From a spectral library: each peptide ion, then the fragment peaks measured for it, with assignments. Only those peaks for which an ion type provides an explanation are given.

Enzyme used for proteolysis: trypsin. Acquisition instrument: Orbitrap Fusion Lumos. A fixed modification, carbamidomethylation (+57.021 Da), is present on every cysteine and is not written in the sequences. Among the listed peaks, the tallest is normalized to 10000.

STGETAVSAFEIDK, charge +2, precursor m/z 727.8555
1) m/z: 1266.62 intensity: 3013 ion: y12
2) m/z: 1248.60 intensity: 559 ion: y12-H2O
3) m/z: 1209.60 intensity: 739 ion: y11
4) m/z: 1080.56 intensity: 5801 ion: y10
5) m/z: 979.51 intensity: 5454 ion: y9
6) m/z: 908.47 intensity: 7104 ion: y8
7) m/z: 809.40 intensity: 10000 ion: y7
8) m/z: 791.40 intensity: 490 ion: y7-H2O
9) m/z: 722.37 intensity: 2397 ion: y6
10) m/z: 651.33 intensity: 2876 ion: y5
11) m/z: 547.23 intensity: 478 ion: b6
12) m/z: 529.22 intensity: 1002 ion: b6-H2O
13) m/z: 504.27 intensity: 2466 ion: y4
14) m/z: 486.26 intensity: 705 ion: y4-H2O
15) m/z: 458.19 intensity: 490 ion: b5-H2O
16) m/z: 435.19 intensity: 2448 ion: internal-SAFE
17) m/z: 375.22 intensity: 2832 ion: y3
18) m/z: 375.15 intensity: 1030 ion: b4
19) m/z: 359.15 intensity: 544 ion: internal-GETA
20) m/z: 357.14 intensity: 928 ion: b4-H2O
21) m/z: 348.16 intensity: 801 ion: internal-AFE
22) m/z: 347.15 intensity: 616 ion: a4
23) m/z: 306.14 intensity: 616 ion: internal-SAF
24) m/z: 288.12 intensity: 2529 ion: internal-TGE
25) m/z: 277.12 intensity: 1464 ion: internal-FE
26) m/z: 270.11 intensity: 1412 ion: internal-TGE-H2O
27) m/z: 262.14 intensity: 2632 ion: y2
28) m/z: 246.11 intensity: 641 ion: b3
29) m/z: 243.13 intensity: 439 ion: internal-EI
30) m/z: 228.10 intensity: 3555 ion: b3-H2O
31) m/z: 225.12 intensity: 706 ion: internal-EI-H2O
32) m/z: 215.14 intensity: 859 ion: internal-EI-CO
33) m/z: 189.09 intensity: 2913 ion: b2
34) m/z: 187.07 intensity: 2223 ion: internal-GE
35) m/z: 173.09 intensity: 673 ion: internal-TA
36) m/z: 171.08 intensity: 2115 ion: b2-H2O
37) m/z: 161.09 intensity: 2961 ion: a2
38) m/z: 159.08 intensity: 845 ion: internal-TG
39) m/z: 147.11 intensity: 967 ion: y1
40) m/z: 129.10 intensity: 531 ion: y1-H2O
41) m/z: 120.08 intensity: 613 ion: F immonium
Est. probability: 99%

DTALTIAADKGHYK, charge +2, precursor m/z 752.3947
1) m/z: 1287.71 intensity: 1106 ion: y12
2) m/z: 1216.67 intensity: 1453 ion: y11
3) m/z: 1103.58 intensity: 9836 ion: y10
4) m/z: 1002.53 intensity: 5976 ion: y9
5) m/z: 889.45 intensity: 9658 ion: y8
6) m/z: 818.41 intensity: 3728 ion: y7
7) m/z: 747.38 intensity: 1059 ion: y6
8) m/z: 632.35 intensity: 3526 ion: y5
9) m/z: 608.84 intensity: 738 ion: y11++
10) m/z: 597.32 intensity: 1231 ion: b6-H2O
11) m/z: 504.25 intensity: 2621 ion: y4
12) m/z: 502.25 intensity: 1458 ion: b5
13) m/z: 501.77 intensity: 431 ion: y9++
14) m/z: 484.24 intensity: 3031 ion: b5-H2O
15) m/z: 447.23 intensity: 1302 ion: y3
16) m/z: 445.23 intensity: 773 ion: y8++
17) m/z: 401.20 intensity: 1609 ion: b4
18) m/z: 310.18 intensity: 1044 ion: y2
19) m/z: 288.12 intensity: 4284 ion: b3
20) m/z: 286.18 intensity: 992 ion: internal-TAL
21) m/z: 270.11 intensity: 10000 ion: b3-H2O
22) m/z: 268.17 intensity: 755 ion: internal-TAL-H2O
23) m/z: 217.08 intensity: 1565 ion: b2
24) m/z: 215.14 intensity: 758 ion: internal-LT
25) m/z: 199.07 intensity: 3792 ion: b2-H2O
26) m/z: 195.09 intensity: 421 ion: internal-GH
27) m/z: 189.09 intensity: 886 ion: a2
28) m/z: 187.14 intensity: 900 ion: internal-LT-CO
29) m/z: 185.13 intensity: 647 ion: internal-AL
30) m/z: 147.11 intensity: 941 ion: y1
31) m/z: 136.08 intensity: 494 ion: Y immonium
32) m/z: 130.09 intensity: 379 ion: y1-NH3
33) m/z: 129.10 intensity: 1059 ion: y1-H2O
34) m/z: 110.07 intensity: 398 ion: H immonium
Est. probability: 99%

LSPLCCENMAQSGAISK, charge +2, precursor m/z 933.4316
1) m/z: 1568.68 intensity: 1187 ion: y14
2) m/z: 1455.60 intensity: 9341 ion: y13
3) m/z: 1295.57 intensity: 7710 ion: y12
4) m/z: 1135.54 intensity: 4573 ion: y11
5) m/z: 1117.53 intensity: 2146 ion: y11-H2O
6) m/z: 1006.50 intensity: 5127 ion: y10
7) m/z: 892.45 intensity: 4102 ion: y9
8) m/z: 833.37 intensity: 6719 ion: y15++
9) m/z: 774.29 intensity: 2661 ion: internal-PLCCEN
10) m/z: 761.42 intensity: 8555 ion: y8
11) m/z: 690.38 intensity: 3347 ion: y7
12) m/z: 673.35 intensity: 2944 ion: y7-NH3
13) m/z: 672.37 intensity: 732 ion: y7-H2O
14) m/z: 660.25 intensity: 3037 ion: internal-PLCCE
15) m/z: 564.16 intensity: 1659 ion: internal-CCEN
16) m/z: 562.32 intensity: 7334 ion: y6
17) m/z: 531.21 intensity: 807 ion: internal-PLCC
18) m/z: 475.29 intensity: 3406 ion: y5
19) m/z: 458.21 intensity: 804 ion: internal-SPLC
20) m/z: 450.11 intensity: 1924 ion: internal-CCE
21) m/z: 418.27 intensity: 1534 ion: y4
22) m/z: 411.26 intensity: 715 ion: b4
23) m/z: 404.12 intensity: 878 ion: internal-CEN
24) m/z: 371.17 intensity: 5884 ion: internal-PLC
25) m/z: 347.23 intensity: 4143 ion: y3
26) m/z: 329.18 intensity: 804 ion: internal-SGAI
27) m/z: 321.07 intensity: 2235 ion: internal-CC
28) m/z: 298.18 intensity: 1506 ion: b3
29) m/z: 290.08 intensity: 727 ion: internal-CE
30) m/z: 280.17 intensity: 3618 ion: b3-H2O
31) m/z: 234.14 intensity: 10000 ion: y2
32) m/z: 216.13 intensity: 1823 ion: y2-H2O
33) m/z: 216.10 intensity: 1102 ion: internal-QS
34) m/z: 211.14 intensity: 4893 ion: internal-PL
35) m/z: 201.12 intensity: 1604 ion: b2
36) m/z: 185.09 intensity: 1001 ion: internal-SP
37) m/z: 183.15 intensity: 9668 ion: internal-PL-CO
38) m/z: 173.13 intensity: 1292 ion: a2
39) m/z: 147.11 intensity: 2324 ion: y1
40) m/z: 133.04 intensity: 1749 ion: C(cam) immonium
41) m/z: 129.10 intensity: 2913 ion: y1-H2O
Est. probability: 99%

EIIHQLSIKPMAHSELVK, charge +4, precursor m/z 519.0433
1) m/z: 1831.02 intensity: 2167 ion: y16
2) m/z: 1809.97 intensity: 1530 ion: b16-H2O
3) m/z: 1717.94 intensity: 6792 ion: y15
4) m/z: 1714.88 intensity: 816 ion: b15
5) m/z: 1696.88 intensity: 4270 ion: b15-H2O
6) m/z: 1567.85 intensity: 1298 ion: b14-H2O
7) m/z: 1480.81 intensity: 755 ion: b13-H2O
8) m/z: 1452.82 intensity: 1223 ion: y13
9) m/z: 1343.75 intensity: 718 ion: b12-H2O
10) m/z: 1139.63 intensity: 1611 ion: y10
11) m/z: 1011.53 intensity: 10000 ion: y9
12) m/z: 916.53 intensity: 674 ion: b8-H2O
13) m/z: 914.48 intensity: 720 ion: y8
14) m/z: 803.44 intensity: 1251 ion: b7-H2O
15) m/z: 790.95 intensity: 770 ion: y14++
16) m/z: 783.44 intensity: 2210 ion: y7
17) m/z: 716.41 intensity: 2033 ion: b6-H2O
18) m/z: 712.40 intensity: 2478 ion: y6
19) m/z: 670.38 intensity: 615 ion: y12++
20) m/z: 603.32 intensity: 2060 ion: b5-H2O
21) m/z: 575.34 intensity: 2422 ion: y5
22) m/z: 561.31 intensity: 1705 ion: y10-H2O++
23) m/z: 484.94 intensity: 632 ion: y13+++
24) m/z: 475.26 intensity: 1211 ion: b4-H2O
25) m/z: 428.23 intensity: 828 ion: internal-KPMA
26) m/z: 379.21 intensity: 967 ion: internal-IHQ
27) m/z: 300.14 intensity: 592 ion: internal-PMA
28) m/z: 266.12 intensity: 1034 ion: internal-HQ
29) m/z: 251.15 intensity: 1639 ion: internal-IH
30) m/z: 246.18 intensity: 949 ion: y2
31) m/z: 243.13 intensity: 1077 ion: b2
32) m/z: 229.10 intensity: 788 ion: internal-PM
33) m/z: 215.14 intensity: 4568 ion: a2
34) m/z: 201.11 intensity: 674 ion: internal-PM-CO
35) m/z: 147.11 intensity: 3544 ion: y1
36) m/z: 130.09 intensity: 2801 ion: y1-NH3
37) m/z: 129.10 intensity: 8164 ion: y1-H2O
38) m/z: 110.07 intensity: 4363 ion: H immonium
Est. probability: 99%